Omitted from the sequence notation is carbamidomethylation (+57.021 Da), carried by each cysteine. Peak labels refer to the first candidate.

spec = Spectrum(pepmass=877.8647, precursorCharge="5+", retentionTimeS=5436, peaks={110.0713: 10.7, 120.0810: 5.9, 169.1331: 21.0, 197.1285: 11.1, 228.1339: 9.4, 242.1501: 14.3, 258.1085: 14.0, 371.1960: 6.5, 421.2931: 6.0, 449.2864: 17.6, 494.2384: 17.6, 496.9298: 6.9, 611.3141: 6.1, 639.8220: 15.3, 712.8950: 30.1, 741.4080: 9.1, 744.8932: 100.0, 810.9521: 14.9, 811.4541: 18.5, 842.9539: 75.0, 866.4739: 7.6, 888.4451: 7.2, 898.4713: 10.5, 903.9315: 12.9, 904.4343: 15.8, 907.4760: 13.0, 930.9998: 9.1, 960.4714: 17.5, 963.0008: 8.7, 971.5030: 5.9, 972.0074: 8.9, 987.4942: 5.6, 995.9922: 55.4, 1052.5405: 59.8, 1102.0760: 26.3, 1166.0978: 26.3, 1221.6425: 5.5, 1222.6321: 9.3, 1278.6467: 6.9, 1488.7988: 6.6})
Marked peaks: 741.4080 [y6] | 888.4451 [y7] | 611.3141 [y10^2] | 1278.6467 [y11] | 639.8220 [y11^2] | 1488.7988 [y13] | 744.8932 [y13^2] | 496.9298 [y13^3] | 842.9539 [y15^2] | 907.4760 [y16^2] | 971.5030 [y17^2] | 449.2864 [b4] | 903.9315 [b15^2] | 960.4714 [b16^2] | 995.9922 [b17^2] | 1052.5405 [b18^2] | 1102.0760 [b19^2] | 1166.0978 [b20^2] | 1222.6321 [b21^2] | 712.8950 [y13-CH4SO^2] | 810.9521 [y15-CH4SO^2] | 898.4713 [y16-H2O^2] | 963.0008 [y17-NH3^2] | 421.2931 [a4] | 169.1331 [PV-CO internal] | 197.1285 [PV internal] | 228.1339 [NI internal] | 242.1501 [IQ internal] | 258.1085 [QE internal] | 110.0713 [immonium H] | 120.0810 [immonium F] | 811.4541 [y15-CH4SO^2 isotope] | 904.4343 [b15^2 isotope] | 972.0074 [y17^2 isotope]
Likeliest peptide: VVLHPDFNIQNYNHDIALVQLQEPVPLGPHVM(ox)PVCLPR, 90%
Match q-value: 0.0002 | Source protein: Isoform 2 of Mannan-binding lectin serine protease 1 (MASP1, P48740-2) | Location: 539-576 | Species: Homo sapiens | Observed mass: 4384.287 Da

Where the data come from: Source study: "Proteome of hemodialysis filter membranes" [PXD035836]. Sample source (organism): Homo sapiens. Recorded for this sample: material: hemodialysis membrane eluate; clinical group: end stage renal disease; treatment: hemodialysis; extract: chaotropic buffer elution; time: day 9; method: Orbitrap Exploris 480 with FAIMS. enzyme=trypsin. Fragmentation = HCD.